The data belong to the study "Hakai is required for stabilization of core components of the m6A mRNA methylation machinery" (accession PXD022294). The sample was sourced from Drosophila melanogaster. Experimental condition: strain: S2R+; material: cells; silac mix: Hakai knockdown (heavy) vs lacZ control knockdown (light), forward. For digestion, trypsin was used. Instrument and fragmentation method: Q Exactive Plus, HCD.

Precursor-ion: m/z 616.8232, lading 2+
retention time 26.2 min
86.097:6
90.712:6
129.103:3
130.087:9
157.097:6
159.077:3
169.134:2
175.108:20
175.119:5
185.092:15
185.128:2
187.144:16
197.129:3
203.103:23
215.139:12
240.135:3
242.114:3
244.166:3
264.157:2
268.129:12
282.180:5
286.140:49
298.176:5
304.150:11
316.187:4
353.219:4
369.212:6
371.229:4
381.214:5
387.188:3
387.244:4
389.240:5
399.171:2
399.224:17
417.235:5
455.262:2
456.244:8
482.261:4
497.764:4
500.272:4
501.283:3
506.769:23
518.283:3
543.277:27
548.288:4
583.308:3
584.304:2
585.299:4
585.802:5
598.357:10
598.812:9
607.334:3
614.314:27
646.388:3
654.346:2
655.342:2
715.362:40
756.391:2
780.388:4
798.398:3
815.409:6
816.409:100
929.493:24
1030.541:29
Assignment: TTTITTASSSPR(+10.01) (confidence 99%)
Mass error: +2.8 ppm
Matched intensity: 77%
Taxon: Drosophila melanogaster
Precursor neutral mass: 1231.632 Da
Order not shown by the fragments: none
Peak assignments: 816.41 [y8], 286.14 [b3-H2O], 715.36 [y7], 1030.54 [y10], 543.28 [y5], 614.31 [y6], 929.49 [y9], 203.10 [b2], 506.77 [y10-H2O++], 175.11 [a2], 399.22 [b4-H2O], 187.14 [internal TI-CO], 185.09 [b2-H2O], 215.14 [internal TI], 304.15 [b3], 456.24 [y4], 86.10 [Imm-L/I], 369.21 [y3], 282.18 [y2], 417.24 [b4], 298.18 [internal TTI-H2O], 389.24 [a4], 500.27 [b5-H2O], 316.19 [internal TTI], 518.28 [b5], 798.40 [y8-H2O], 197.13 [internal TI-H2O], 159.08 [internal AS], 185.13 [y1]